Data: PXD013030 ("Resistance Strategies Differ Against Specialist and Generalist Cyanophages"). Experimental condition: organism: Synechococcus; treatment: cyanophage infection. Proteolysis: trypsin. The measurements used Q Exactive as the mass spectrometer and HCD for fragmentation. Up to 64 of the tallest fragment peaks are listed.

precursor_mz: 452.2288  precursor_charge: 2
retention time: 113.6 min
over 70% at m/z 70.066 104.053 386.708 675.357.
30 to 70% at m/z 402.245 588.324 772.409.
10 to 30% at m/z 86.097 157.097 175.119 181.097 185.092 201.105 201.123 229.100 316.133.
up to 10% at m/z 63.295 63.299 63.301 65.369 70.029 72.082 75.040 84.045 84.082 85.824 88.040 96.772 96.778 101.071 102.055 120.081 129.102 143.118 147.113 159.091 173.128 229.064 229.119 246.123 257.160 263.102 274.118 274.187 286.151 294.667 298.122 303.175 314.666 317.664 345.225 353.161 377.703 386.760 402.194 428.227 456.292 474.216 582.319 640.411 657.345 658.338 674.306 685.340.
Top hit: MPSWGAVR - very strong
Modified residues: none
Chemical formula: C40H62N12O10S
Monoisotopic mass: 902.4433 Da
Precursor mass error: -0.2 ppm
Matched intensity: 80%
Bonds covered: 7 of 7
Neutral mass: 902.443 Da
Order taken from the database: none
Ion assignments:
- 70.07: immonium P
- 72.08: immonium V
- 104.05: immonium M
- 157.10: int(PS-CO)
- 159.09: immonium W
- 175.12: y1+
- 185.09: int(PS)
- 201.11: a2+
- 229.10: b2+
- 246.12: int(SW-CO)
- 257.16: y2-NH3+
- 274.12: int(SW)
- 274.19: y2+
- 286.15: y5-NH3++
- 294.67: y5++
- 298.12: b3-H2O+
- 316.13: b3+
- 345.23: y3+
- 377.70: y7-H2O++
- 386.71: y7++
- 402.25: y4+
- 588.32: y5+
- 657.35: y6-H2O+
- 675.36: y6+
- 772.41: y7+